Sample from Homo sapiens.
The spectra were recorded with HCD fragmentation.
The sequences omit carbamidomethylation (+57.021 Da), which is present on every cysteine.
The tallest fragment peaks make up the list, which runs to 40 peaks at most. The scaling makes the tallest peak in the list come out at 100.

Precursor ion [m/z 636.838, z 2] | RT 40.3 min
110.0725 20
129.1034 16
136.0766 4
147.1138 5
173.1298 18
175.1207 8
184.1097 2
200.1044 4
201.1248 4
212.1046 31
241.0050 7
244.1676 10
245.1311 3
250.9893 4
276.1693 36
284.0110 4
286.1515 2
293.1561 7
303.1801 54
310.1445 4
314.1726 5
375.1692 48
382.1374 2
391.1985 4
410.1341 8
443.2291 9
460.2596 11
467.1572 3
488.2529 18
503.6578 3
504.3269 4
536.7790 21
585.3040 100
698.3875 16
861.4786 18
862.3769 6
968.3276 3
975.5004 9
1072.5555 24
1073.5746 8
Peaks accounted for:
175.12 y1 +R
276.17 y2 +T
391.20 y3 +D
488.25 y4 +P
585.30 y5 +P
293.16 y5^2
698.39 y6 +L
975.50 y8 +NY
1072.56 y9 +P
536.78 y9^2
201.12 b2 +TV
173.13 a2
184.11 PN-CO internal
212.10 PN internal
310.14 PPD internal
375.17 PNY internal
136.08 immonium Y
Candidate: TVPNYLPPDTR (almost certain)
PTMs: none
Formula: C57H89N15O18
Monoisotopic mass: 1271.6510 Da
Matched intensity: 63%
Bonds covered: 8 of 10
Protein: rRNA methyltransferase 3, mitochondrial (MRM3, Q9HC36)
Taxon: Homo sapiens
Precursor neutral mass: 1271.661 Da
Order taken from the database: T1-V2, N4-Y5